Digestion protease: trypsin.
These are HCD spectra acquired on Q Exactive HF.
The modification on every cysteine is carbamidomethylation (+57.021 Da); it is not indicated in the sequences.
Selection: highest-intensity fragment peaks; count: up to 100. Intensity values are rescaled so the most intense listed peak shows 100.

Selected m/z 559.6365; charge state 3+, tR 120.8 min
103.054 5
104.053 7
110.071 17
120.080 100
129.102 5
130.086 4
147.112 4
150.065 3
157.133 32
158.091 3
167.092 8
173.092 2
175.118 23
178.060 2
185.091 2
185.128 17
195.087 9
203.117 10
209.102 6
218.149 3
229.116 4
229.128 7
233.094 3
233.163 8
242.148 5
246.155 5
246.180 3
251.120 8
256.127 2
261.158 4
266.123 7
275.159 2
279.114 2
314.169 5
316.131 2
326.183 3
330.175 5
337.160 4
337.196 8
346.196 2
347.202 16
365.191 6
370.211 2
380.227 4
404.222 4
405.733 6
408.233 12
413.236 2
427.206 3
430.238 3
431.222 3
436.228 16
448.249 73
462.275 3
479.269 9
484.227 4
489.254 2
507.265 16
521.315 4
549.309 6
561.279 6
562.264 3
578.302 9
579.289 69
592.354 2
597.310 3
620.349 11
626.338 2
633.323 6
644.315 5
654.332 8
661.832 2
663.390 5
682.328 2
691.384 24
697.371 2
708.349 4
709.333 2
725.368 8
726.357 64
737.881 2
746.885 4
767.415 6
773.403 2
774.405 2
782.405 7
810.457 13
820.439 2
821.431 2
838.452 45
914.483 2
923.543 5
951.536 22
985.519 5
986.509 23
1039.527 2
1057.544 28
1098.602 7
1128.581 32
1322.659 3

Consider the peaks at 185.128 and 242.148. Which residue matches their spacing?
The observed gap, 57.020, agrees with the residue mass of glycine (G), 57.021.

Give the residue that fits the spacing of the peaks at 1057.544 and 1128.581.
The peaks are 71.037 apart, matching alanine (A) with residue mass 71.037.

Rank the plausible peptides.
* LAGLGHAAFLFMTTAR (confidence 0.99)

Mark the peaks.
y1 at 175.12, y2 at 246.16, y3 at 347.20, y4 at 448.25, y5 at 579.29, y6 at 726.36, y8 at 986.51, y9 at 1057.54, y10 at 1128.58, y11++ at 633.32, y12 at 1322.66, y12++ at 661.83, y14++ at 746.89, y15++ at 782.41, b2 at 185.13, b3 at 242.15, b6 at 549.31, b6++ at 275.16, b7 at 620.35, b8 at 691.38, b8++ at 346.20, b9 at 838.45, b10 at 951.54, b11 at 1098.60, y1-NH3 at 158.09, y2-NH3 at 229.13, y3-NH3 at 330.18, y4-H2O at 430.24, y4-NH3 at 431.22, y5-H2O at 561.28, y5-NH3 at 562.26, y6-H2O at 708.35, y6-NH3 at 709.33, y7-H2O at 821.43, y9-H2O at 1039.53, y14-H2O++ at 737.88, y15-H2O++ at 773.40, b9-H2O at 820.44, a2 at 157.13, a6 at 521.32, a7 at 592.35, a8 at 663.39, a9 at 810.46, a10 at 923.54, internal GH-CO at 167.09, internal TA at 173.09, internal GH at 195.09, internal HA at 209.10, internal MT at 233.09, internal FL-CO at 233.16, internal FM-CO at 251.12, internal FL at 261.16, internal GHA at 266.12, internal FM at 279.11, internal GHAA at 337.16, internal GLGH at 365.19, internal HAAF at 427.21, Imm-M at 104.05, Imm-H at 110.07, Imm-F at 120.08

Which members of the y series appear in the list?
y1, y2, y3, y4, y5, y6, y8, y9, y10, y11, y12, y14 and y15.

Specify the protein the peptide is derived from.
Photosynthetic NDH subunit of subcomplex B 1, chloroplastic (PNSB1, Q9S9N6, Arabidopsis thaliana), residues 204 to 219 (not unique: other genes encoding it, 2).